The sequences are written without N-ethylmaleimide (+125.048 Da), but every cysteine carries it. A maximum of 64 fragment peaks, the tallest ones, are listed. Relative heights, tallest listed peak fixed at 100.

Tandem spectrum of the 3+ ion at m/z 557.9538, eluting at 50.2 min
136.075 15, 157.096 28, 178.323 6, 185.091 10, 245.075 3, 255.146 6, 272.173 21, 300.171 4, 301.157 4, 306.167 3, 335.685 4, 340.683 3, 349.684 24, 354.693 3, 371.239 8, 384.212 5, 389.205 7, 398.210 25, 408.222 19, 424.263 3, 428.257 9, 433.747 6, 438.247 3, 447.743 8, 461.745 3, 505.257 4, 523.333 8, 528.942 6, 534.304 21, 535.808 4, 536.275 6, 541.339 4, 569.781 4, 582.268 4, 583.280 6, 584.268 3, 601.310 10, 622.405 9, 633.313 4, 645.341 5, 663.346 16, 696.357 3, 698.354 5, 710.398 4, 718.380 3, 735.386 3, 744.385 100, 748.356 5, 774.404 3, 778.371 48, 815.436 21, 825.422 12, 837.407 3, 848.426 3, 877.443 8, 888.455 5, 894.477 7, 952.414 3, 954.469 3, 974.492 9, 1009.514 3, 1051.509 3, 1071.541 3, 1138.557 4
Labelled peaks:
ion	m/z
y2 +PR	272.173
y3 +V	371.239
y4 +Y	534.304
y5 +E	663.346
y6 +D	778.371
y7 +V	877.443
y8 +P	974.492
y9 +P	1071.541
y9²⁺	536.275
y12²⁺ +PRY	744.385
y13³⁺ +P	528.942
b2 +SP	185.091
b4 +PR	438.247
b5 +Y	601.310
b5²⁺	301.157
b6 +P	698.354
b6²⁺	349.684
b7²⁺ +P	398.210
b8 +V	894.477
b8²⁺	447.743
b9 +D	1009.514
b9²⁺	505.257
b10 +E	1138.557
b10²⁺	569.781
y2-NH3	255.146
y5-H2O	645.341
y12-H2O²⁺	735.386
b6-H2O²⁺	340.683
b7-H2O²⁺	389.205
a2	157.096
DE internal	245.075
PRYPPV internal	710.398
immonium Y	136.075
Putative peptide: SPPRYPPVDEYVPR, probability 0.99
Modifications: none
Theoretical neutral mass: 1670.8417 Da
Mass error: -1.2 ppm
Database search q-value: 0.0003
Precursor neutral mass: 1670.840 Da

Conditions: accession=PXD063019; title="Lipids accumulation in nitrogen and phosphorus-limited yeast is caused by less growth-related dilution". The study covers Yarrowia lipolytica and Rhodotorula toruloides. Experimental condition: strain: IFO0880; material: cells; method: label-free data-dependent acquisition, Orbitrap Fusion Lumos. The protease here was trypsin. Ions fragmented via HCD.